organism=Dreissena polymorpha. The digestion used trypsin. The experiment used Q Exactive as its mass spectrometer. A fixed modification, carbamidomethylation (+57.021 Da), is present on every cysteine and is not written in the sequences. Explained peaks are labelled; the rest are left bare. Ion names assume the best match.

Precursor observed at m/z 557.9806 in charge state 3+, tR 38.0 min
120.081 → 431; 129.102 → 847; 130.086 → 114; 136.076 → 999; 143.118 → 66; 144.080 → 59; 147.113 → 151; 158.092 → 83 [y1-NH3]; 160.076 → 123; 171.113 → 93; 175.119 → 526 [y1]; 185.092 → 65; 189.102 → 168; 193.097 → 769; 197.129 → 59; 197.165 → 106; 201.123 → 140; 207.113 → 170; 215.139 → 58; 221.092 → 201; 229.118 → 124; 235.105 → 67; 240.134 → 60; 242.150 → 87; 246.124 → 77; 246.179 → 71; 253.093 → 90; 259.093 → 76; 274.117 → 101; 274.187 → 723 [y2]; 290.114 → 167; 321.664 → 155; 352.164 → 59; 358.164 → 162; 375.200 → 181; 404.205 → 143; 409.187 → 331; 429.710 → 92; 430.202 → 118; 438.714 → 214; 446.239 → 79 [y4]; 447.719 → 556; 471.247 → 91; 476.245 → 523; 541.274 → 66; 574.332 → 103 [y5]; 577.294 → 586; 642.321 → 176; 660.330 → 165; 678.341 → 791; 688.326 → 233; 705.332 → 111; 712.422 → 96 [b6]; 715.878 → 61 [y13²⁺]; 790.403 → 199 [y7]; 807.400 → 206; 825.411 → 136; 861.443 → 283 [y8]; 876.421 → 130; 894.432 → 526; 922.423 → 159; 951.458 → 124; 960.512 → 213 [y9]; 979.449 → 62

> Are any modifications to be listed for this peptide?
No.

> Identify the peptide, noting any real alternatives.
  KIVEEIVASEKGDVR: very strong